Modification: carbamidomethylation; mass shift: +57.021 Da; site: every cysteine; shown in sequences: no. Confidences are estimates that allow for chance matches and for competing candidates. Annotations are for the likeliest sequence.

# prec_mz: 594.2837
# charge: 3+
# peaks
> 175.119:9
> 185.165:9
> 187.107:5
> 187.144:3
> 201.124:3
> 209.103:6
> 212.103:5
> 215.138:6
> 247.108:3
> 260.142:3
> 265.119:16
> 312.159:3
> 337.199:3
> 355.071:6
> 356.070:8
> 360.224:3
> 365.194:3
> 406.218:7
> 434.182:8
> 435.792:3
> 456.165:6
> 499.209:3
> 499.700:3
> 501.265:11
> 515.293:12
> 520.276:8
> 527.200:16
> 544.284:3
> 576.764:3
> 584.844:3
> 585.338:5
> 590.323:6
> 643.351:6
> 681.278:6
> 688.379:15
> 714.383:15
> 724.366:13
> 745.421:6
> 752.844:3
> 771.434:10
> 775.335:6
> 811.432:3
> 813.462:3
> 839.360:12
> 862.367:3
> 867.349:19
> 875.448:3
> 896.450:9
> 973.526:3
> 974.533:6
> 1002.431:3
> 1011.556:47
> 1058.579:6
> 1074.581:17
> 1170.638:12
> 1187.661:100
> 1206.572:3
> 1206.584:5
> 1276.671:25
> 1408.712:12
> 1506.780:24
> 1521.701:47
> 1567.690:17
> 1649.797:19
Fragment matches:
y(4): 520.276
y(9): 1206.584
y(11): 1521.701
y(12): 1649.797
b(2): 260.142
y(11)-NH3++: 752.844
Rank 1: MKWEYKEEHPFEK
Confidence: 0.90
PTMs: none; Chemical formula: C83H117N19O23S; Theoretical neutral mass: 1779.8290 Da; Matched intensity: 13%; Bonds covered: 4 of 12; From protein: Gamma-aminobutyric acid receptor-associated protein (NEMVEDRAFT_v1g165338, A7S1K4); Residues: 1-13; Taxon: Nematostella vectensis; Measured neutral mass: 1779.829 Da; Order not shown by the fragments: W3-E4, Y5-H9, P10-K13

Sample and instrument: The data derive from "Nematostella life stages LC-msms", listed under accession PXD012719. Sample origin: Nematostella vectensis. The proteins had been digested by trypsin. Note that the instrument was Q Exactive. Charge deconvolution was applied to those fragments whose charge was readable.